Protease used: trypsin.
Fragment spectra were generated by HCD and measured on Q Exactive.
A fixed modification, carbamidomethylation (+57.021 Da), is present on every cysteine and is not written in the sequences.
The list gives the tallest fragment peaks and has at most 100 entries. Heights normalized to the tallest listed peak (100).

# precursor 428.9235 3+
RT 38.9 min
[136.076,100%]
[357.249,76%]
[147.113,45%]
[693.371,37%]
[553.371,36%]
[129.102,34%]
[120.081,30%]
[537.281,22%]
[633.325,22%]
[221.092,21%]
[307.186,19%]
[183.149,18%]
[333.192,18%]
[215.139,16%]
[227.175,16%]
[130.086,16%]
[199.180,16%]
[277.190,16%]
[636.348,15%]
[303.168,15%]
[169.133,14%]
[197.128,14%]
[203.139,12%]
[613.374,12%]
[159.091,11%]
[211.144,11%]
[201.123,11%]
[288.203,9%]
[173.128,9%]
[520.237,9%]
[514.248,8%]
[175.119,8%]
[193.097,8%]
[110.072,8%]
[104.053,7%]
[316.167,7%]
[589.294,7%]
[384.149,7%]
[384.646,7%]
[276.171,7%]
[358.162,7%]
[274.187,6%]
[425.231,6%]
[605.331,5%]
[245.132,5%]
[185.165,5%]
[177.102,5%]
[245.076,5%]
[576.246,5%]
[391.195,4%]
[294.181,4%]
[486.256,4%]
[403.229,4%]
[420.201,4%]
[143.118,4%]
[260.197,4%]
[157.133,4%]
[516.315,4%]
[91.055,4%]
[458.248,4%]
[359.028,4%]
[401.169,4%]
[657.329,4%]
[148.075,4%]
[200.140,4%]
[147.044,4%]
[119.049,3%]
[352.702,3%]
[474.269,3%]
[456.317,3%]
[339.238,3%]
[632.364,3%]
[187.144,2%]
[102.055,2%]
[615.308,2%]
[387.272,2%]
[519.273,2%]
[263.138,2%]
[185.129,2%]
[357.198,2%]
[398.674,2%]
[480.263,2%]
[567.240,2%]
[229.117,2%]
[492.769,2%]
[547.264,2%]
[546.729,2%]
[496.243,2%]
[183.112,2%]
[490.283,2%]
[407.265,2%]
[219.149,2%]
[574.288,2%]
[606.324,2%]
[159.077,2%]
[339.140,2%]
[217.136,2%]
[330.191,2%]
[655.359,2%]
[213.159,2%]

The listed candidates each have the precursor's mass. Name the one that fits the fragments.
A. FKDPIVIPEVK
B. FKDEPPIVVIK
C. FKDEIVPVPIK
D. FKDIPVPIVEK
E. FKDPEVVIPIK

C, sequence FKDEIVPVPIK.

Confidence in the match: 99%
Fragment matches: imm E 102.055, imm F 120.081, y1-H2O 129.102, y1-NH3 130.086, y1 147.113, y2 260.197, b2 276.171, y5^2+ 277.190, internal PVP 294.181, y3-H2O 339.238, y3 357.249, internal DEI 358.162, b3 391.195, internal PVPI 407.265, y4 456.317, internal KDEI 486.256, b4 520.237, y5 553.371, a5 605.331, b5-H2O 615.308, b5 633.325